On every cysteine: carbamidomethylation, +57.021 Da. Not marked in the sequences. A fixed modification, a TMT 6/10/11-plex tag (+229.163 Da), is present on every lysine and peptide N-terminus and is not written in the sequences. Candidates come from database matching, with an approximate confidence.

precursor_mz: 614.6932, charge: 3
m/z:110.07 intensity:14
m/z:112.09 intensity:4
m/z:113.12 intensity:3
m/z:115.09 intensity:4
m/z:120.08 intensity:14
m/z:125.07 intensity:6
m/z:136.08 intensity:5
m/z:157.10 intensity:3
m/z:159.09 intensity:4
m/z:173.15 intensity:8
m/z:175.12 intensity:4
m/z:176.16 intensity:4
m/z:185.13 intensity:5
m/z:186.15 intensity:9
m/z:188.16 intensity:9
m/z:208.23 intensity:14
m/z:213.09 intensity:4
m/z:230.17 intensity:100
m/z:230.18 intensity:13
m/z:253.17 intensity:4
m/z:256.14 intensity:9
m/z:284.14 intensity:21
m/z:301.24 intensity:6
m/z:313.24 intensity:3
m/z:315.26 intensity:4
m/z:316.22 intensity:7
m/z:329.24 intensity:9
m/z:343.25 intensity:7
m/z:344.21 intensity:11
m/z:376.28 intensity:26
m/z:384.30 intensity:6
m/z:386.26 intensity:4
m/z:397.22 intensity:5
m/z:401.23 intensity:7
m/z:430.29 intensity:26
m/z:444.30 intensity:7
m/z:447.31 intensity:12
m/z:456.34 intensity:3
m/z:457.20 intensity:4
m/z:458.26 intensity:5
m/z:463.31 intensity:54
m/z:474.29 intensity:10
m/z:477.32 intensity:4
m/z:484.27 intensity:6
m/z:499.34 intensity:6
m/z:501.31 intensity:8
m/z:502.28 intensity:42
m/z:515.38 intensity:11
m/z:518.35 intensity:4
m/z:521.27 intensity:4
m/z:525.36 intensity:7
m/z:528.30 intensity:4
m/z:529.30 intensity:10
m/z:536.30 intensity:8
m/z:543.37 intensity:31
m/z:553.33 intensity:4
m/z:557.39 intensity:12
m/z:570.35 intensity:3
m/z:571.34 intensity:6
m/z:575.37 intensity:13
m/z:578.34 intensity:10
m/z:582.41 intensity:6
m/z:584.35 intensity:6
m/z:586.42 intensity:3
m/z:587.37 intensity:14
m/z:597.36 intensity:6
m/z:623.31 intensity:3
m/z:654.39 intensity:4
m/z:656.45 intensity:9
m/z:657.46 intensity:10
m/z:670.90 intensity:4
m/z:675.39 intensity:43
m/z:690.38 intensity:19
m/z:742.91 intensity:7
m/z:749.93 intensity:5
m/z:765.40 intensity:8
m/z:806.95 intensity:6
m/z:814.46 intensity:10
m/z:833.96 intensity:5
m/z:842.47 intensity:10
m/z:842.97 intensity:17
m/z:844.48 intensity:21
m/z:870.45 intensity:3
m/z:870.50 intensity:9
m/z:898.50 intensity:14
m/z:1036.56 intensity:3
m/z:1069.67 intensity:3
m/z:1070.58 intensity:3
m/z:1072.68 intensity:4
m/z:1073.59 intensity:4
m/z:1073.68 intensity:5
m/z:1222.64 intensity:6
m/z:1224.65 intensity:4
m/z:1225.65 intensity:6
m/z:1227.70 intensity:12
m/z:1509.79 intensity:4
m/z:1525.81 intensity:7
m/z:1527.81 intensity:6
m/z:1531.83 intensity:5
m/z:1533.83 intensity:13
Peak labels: 230.17 [cleaved tag]; 463.31 [y2+]; 675.39 [y4+]; 502.28 [b3+]; 376.28 [y1+]; 690.38 [b10++]; 898.50 [b6+]; 1227.70 [y8+]; 344.21 [b1+]; 578.34 [y3+]; 814.46 [y5-NH3+]; 474.29 [a3+]; 870.50 [a6+]; 765.40 [internal PWLRPD]; 401.23 [b2+]; 316.22 [a1+]; 584.35 [b8++]; 484.27 [b3-H2O+]; 597.36 [b4-H2O+]; 397.22 [internal LPW]; 749.93 [y11++]; 159.09 [W immonium]; 553.33 [internal PWLR]; 112.09 [R-NH3 immonium]; 670.90 [y9++]
Proposed peptides:
1) NGTLPWLRPDSK - 99%
Modifications: only the fixed ones
Bond coverage: 9 of 11
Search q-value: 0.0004
Species: Homo sapiens
Precursor neutral mass: 1841.058 Da
Probable second peptide in the scan: ITLVSSGSGTMGAAK/3 at m/z 613.35, with 444.30 [b2+]; 447.31 [y2+]; 518.35 [y3+]; 557.39 [b3+]; 575.37 [y4+]; 656.45 [b4+]

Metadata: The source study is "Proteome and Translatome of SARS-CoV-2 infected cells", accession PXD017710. Species of origin: Homo sapiens. Experimental condition: run type: fraction series; material: cells; fraction: 7. Proteolysis: trypsin. Recorded with HCD fragmentation (instrument: Q Exactive HF).